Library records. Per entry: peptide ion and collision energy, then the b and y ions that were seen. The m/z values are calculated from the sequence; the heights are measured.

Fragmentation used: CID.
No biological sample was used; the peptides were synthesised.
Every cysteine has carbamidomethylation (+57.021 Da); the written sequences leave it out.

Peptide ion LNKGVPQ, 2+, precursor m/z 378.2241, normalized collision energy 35
pic 147.076 / 5 <y1>
pic 228.134 / 5 <b2>
pic 244.129 / 100 <y2>
pic 343.198 / 2 <y3>
pic 356.229 / 5 <b3>
pic 400.219 / 2 <y4>
pic 512.319 / 86 <b5>
pic 528.314 / 10 <y5>
pic 609.372 / 5 <b6>
pic 642.357 / 7 <y6>

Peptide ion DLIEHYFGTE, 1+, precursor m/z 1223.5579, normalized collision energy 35
pic 471.245 / 3 <b4>
pic 608.304 / 31 <b5>
pic 616.261 / 5 <y5>
pic 753.320 / 31 <y6>
pic 771.367 / 100 <b6>
pic 882.363 / 13 <y7>
pic 918.436 / 81 <b7>
pic 975.457 / 33 <b8>
pic 995.447 / 8 <y8>
pic 1076.505 / 81 <b9>
pic 1108.531 / 20 <y9>

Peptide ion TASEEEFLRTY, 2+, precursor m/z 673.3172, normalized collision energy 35
pic 260.124 / 2 <b3>
pic 283.129 / 56 <y2>
pic 389.167 / 3 <b4>
pic 439.230 / 92 <y3>
pic 479.237 / 1 <y7 2+>
pic 518.209 / 10 <b5>
pic 532.256 / 38 <b9 2+>
pic 543.759 / 2 <y8 2+>
pic 552.314 / 33 <y4>
pic 582.780 / 49 <b10 2+>
pic 587.275 / 14 <y9 2+>
pic 622.793 / 3 <y10 2+>
pic 647.252 / 15 <b6>
pic 699.382 / 35 <y5>
pic 794.320 / 9 <b7>
pic 828.425 / 26 <y6>
pic 907.404 / 27 <b8>
pic 957.468 / 20 <y7>
pic 1063.505 / 100 <b9>
pic 1086.510 / 7 <y8>
pic 1164.553 / 12 <b10>
pic 1173.542 / 27 <y9>

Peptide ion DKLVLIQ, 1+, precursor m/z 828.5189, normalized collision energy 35
pic 357.213 / 3 <b3>
pic 456.282 / 12 <b4>
pic 472.313 / 3 <y4>
pic 569.366 / 32 <b5>
pic 585.397 / 2 <y5>
pic 682.450 / 100 <b6>
pic 713.492 / 3 <y6>

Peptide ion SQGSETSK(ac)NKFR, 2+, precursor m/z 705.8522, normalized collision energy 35
pic 216.098 / 10 <b2>
pic 273.119 / 3 <b3>
pic 322.187 / 24 <y2>
pic 360.151 / 1 <b4>
pic 411.235 / 1 <y6 2+>
pic 450.282 / 15 <y3>
pic 461.759 / 8 <y7 2+>
pic 489.194 / 5 <b5>
pic 526.280 / 3 <y8 2+>
pic 545.262 / 2 <b10 2+>
pic 564.325 / 25 <y4>
pic 569.796 / 20 <y9 2+>
pic 590.242 / 2 <b6>
pic 598.307 / 100 <y10 2+>
pic 618.796 / 1 <b11 2+>
pic 662.336 / 10 <y11 2+>
pic 677.274 / 6 <b7>
pic 734.431 / 19 <y5>
pic 821.463 / 41 <y6>
pic 847.379 / 4 <b8>
pic 922.510 / 69 <y7>
pic 961.422 / 2 <b9>
pic 1051.553 / 22 <y8>
pic 1089.517 / 6 <b10>
pic 1138.585 / 12 <y9>
pic 1195.607 / 55 <y10>
pic 1236.585 / 12 <b11>